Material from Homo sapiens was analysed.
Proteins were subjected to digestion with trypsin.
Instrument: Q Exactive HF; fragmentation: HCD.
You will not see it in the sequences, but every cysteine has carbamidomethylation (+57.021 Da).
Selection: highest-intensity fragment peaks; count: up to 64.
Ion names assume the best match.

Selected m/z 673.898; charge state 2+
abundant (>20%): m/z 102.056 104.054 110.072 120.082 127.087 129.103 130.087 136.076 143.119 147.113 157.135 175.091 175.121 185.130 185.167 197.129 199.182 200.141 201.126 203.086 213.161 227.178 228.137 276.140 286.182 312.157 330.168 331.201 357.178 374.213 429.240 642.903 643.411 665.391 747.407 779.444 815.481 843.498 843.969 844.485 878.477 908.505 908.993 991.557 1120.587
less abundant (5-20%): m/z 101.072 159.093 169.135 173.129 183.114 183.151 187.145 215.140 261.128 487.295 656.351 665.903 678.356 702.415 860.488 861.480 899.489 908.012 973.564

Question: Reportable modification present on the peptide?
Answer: Yes, the peptide bears oxidation on M3.

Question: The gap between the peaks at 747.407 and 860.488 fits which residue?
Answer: Taking the difference yields 113.081, in agreement with leucine or isoleucine (L/I), residue mass 113.084.

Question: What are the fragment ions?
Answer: y_7 = 747.407, y_1-H2O = 129.103, b_3 = 374.213, y_3 = 331.201, immonium Y = 136.076, y_1 = 147.113, prec-NH3²⁺ = 665.391, y_10 = 1120.587, a_2 = 199.182, y_1-NH3 = 130.087, b_2 = 227.178, immonium M = 104.054, b_4 = 487.295, y_8 = 860.488, y_9 = 973.564

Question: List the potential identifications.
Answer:
1. LLM[+15.9949]LLPVGYPSK, probability 99%

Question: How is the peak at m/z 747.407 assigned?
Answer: At m/z 747.407 the ion is y_7, which denotes the last 7 residues (PVGYPSK), charge 1+.

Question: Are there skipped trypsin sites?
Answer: No, none.

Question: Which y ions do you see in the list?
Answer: y1, y3, y7, y8, y9 and y10.